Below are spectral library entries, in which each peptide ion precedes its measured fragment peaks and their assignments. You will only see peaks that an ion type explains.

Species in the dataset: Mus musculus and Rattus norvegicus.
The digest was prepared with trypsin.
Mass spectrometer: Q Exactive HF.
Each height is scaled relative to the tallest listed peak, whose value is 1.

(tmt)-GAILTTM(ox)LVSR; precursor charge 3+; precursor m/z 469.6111
112.087: 0.02 R-NH3 immonium
158.092: 0.16 y(1)-NH3
175.118: 0.23 y(1)
185.164: 0.06 int LV-CO
187.107: 0.04 int VS
213.159: 0.02 int LV
230.169: 0.66 cleaved tag
245.123: 0.17 y(2)-NH3
259.195: 0.06 a(1)
262.150: 0.13 y(2)
287.190: 0.31 b(1)
330.232: 0.48 a(2)
358.227: 0.94 b(2)
361.217: 0.24 y(3)
443.315: 0.29 a(3)
448.279: 0.02 precursor-CH4SO^3
448.611: 0.02 precursor-CH4SO^3 M+1
471.310: 1.00 b(3)
474.300: 0.35 y(4)
556.399: 0.03 a(4)
557.337: 0.23 y(5)-CH4SO
584.393: 0.40 b(4)
621.337: 0.13 y(5)
658.385: 0.15 y(6)-CH4SO
667.431: 0.11 b(5)-H2O
685.441: 0.09 b(5)
722.380: 0.07 y(6)
759.432: 0.09 y(7)-CH4SO
768.477: 0.06 b(6)-H2O
786.486: 0.02 b(6)
823.428: 0.02 y(7)
Confidence: confident

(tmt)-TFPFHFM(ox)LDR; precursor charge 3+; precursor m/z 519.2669
110.071: 1.00 H immonium
112.086: 0.04 R-NH3 immonium
120.080: 0.27 F immonium
158.091: 0.08 y(1)-NH3
175.118: 0.32 y(1)
230.169: 0.35 cleaved tag
273.118: 0.06 y(2)-NH3
290.144: 0.03 y(2)
303.221: 0.12 a(1)
331.216: 0.37 b(1)
385.699: 0.07 y(6)-CH4SO^2
403.226: 0.05 y(3)
417.697: 0.05 y(6)^2
430.234: 0.10 b(5)^2
450.288: 0.14 a(2)
460.275: 0.04 b(2)-H2O
478.283: 0.58 b(2)
486.264: 0.19 y(4)-CH4SO
497.933: 0.14 precursor-CH4SO^3
503.767: 0.03 b(6)^2
550.261: 0.05 y(4)
575.336: 0.04 b(3)
577.288: 0.03 b(7)^2
633.331: 0.33 y(5)-CH4SO
694.408: 0.16 a(4)
697.330: 0.09 y(5)
722.403: 0.49 b(4)
770.390: 0.10 y(6)-CH4SO
831.463: 0.01 a(5)
834.388: 0.01 y(6)
859.461: 0.01 b(5)
917.454: 0.01 y(7)-CH4SO
1014.511: 0.01 y(8)-CH4SO
Confidence: confident

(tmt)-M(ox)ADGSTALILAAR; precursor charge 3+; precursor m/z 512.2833
112.086: 0.03 R-NH3 immonium
158.091: 0.23 y(1)-NH3
175.118: 0.51 y(1)
229.128: 0.15 y(2)-NH3
230.169: 1.00 cleaved tag
246.154: 0.05 y(2)
298.211: 0.05 int ALI
300.164: 0.12 y(3)-NH3
317.191: 0.29 y(3)
377.203: 0.15 b(1)
384.242: 0.09 b(2)-CH4SO
430.274: 0.70 y(4)
499.268: 0.22 b(3)-CH4SO
543.358: 0.57 y(5)
556.288: 0.18 b(4)-CH4SO
563.265: 0.10 b(3)
620.289: 0.23 b(4)
643.321: 0.10 b(5)-CH4SO
656.441: 0.32 y(6)
689.307: 0.04 b(5)-H2O
707.319: 0.11 b(5)
727.481: 0.15 y(7)
744.365: 0.05 b(6)-CH4SO
790.355: 0.21 b(6)-H2O
808.366: 0.04 b(6)
815.405: 0.09 b(7)-CH4SO
861.390: 0.04 b(7)-H2O
879.402: 0.26 b(7)
928.485: 0.05 b(8)-CH4SO
992.485: 0.09 b(8)
Confidence: confident